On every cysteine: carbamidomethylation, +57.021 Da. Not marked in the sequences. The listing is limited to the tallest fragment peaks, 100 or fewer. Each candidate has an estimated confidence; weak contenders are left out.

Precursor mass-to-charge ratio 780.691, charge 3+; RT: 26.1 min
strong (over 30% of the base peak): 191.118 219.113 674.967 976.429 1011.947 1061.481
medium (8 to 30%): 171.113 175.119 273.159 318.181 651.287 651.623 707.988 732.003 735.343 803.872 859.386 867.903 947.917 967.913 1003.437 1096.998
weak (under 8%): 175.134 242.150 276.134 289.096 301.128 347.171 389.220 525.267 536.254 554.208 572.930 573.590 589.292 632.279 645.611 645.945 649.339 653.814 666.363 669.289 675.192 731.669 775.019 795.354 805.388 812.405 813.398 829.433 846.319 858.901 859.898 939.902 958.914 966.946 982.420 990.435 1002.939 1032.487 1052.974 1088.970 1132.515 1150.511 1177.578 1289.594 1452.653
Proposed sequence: FAVAGCQHYEQGYYTAYRR [0.99]
PTMs: only the fixed ones | Share of listed intensity explained: 89% | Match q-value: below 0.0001 | From protein: Alkaline phosphatase (CCNA_01636, A0A0H3C7W8) | Location: 157-175 | Taxon: Caulobacter vibrioides | Precursor neutral mass: 2339.051 Da | Order not shown by the fragments: G12-Y13, T15-R18
Ions assigned: 1011.947: y16++ | 219.113: b2 | 976.429: y15++ | 191.118: a2 | 1061.481: y17++ | 674.967: y16+++ | 803.872: y12++ | 707.988: y17+++ | 318.181: b3 | 735.343: y11++ | 947.917: y14++ | 175.119: y1 | 1096.998: y18++ | 867.903: y13++ | 1003.437: y16-NH3++ | 732.003: y18+++ isotope | 967.913: y15-NH3++ | 859.386: y13-NH3++ | 171.113: internal-AV | 653.814: y10++ | 1052.974: y17-NH3++ | 731.669: y18+++ | 589.292: y9++ | 289.096: internal-CQ | 1452.653: y11-NH3 | 829.433: y6 | 649.339: y5-NH3 | 525.267: y8++ | 389.220: b4 | 242.150: internal-AVA | 795.354: y12-NH3++ | 1032.487: y8-NH3 | 1289.594: y10-NH3 | 858.901: y13-H2O++ | 1177.578: y9 | 666.363: y5 | 1002.939: y16-H2O++ | 301.128: internal-HY | 812.405: y6-NH3 | 775.019: p-NH3+++

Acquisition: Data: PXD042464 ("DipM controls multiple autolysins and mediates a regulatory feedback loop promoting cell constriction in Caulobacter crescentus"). Material from Caulobacter vibrioides was analysed. Conditions of this sample: strain: NA1000 derivative; material: cells; extract: anti-FLAG co-immunoprecipitation after formaldehyde crosslinking. Proteins were digested with trypsin. Acquisition details: instrument Q Exactive Plus, fragmentation HCD.